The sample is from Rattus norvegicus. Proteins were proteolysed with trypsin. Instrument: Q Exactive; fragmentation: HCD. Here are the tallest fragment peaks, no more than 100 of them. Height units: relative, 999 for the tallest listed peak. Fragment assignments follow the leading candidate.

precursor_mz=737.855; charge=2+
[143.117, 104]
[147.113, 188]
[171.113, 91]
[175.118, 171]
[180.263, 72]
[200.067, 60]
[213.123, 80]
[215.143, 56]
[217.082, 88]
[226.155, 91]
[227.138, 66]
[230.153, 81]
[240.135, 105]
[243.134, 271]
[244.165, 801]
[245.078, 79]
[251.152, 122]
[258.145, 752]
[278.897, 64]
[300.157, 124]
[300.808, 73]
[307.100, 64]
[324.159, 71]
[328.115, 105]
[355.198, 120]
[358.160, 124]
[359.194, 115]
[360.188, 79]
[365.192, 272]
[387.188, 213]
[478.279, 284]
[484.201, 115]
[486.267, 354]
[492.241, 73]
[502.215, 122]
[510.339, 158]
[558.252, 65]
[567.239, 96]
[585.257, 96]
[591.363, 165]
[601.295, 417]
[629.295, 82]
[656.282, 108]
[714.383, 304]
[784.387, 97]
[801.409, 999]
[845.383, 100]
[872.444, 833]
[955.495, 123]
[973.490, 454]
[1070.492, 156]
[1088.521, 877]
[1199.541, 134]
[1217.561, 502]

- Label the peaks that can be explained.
  m/z 147.113: y1 +K
m/z 244.165: y2 +P
m/z 486.267: y4 +NQ
m/z 601.295: y5 +D
m/z 714.383: y6 +L
m/z 801.409: y7 +S
m/z 872.444: y8 +A
m/z 973.490: y9 +T
m/z 1088.521: y10 +D
m/z 1217.561: y11 +E
m/z 258.145: b3 +SGL
m/z 387.188: b4 +E
m/z 502.215: b5 +D
m/z 226.155: y2-18
m/z 227.138: y2-17
m/z 355.198: y3-17
m/z 784.387: y7-17
m/z 1199.541: y11-18
m/z 240.135: b3-18
m/z 484.201: b5-18
m/z 585.257: b6-18
m/z 656.282: b7-18
m/z 230.153: a3
m/z 359.194: a4
m/z 143.117: int(GL-28)
m/z 171.113: int(GL)
m/z 217.082: int(DT)
m/z 243.134: int(LE)
m/z 245.078: int(ED)
m/z 300.157: int(GLE)
m/z 358.160: int(LED)

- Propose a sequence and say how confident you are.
  SGLEDTASLDNQPK [0.99]

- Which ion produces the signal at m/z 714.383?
  m/z 714.383 is labelled y6, which refers to the last 6 residues (LDNQPK), charge 1+.

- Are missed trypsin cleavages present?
  No, none.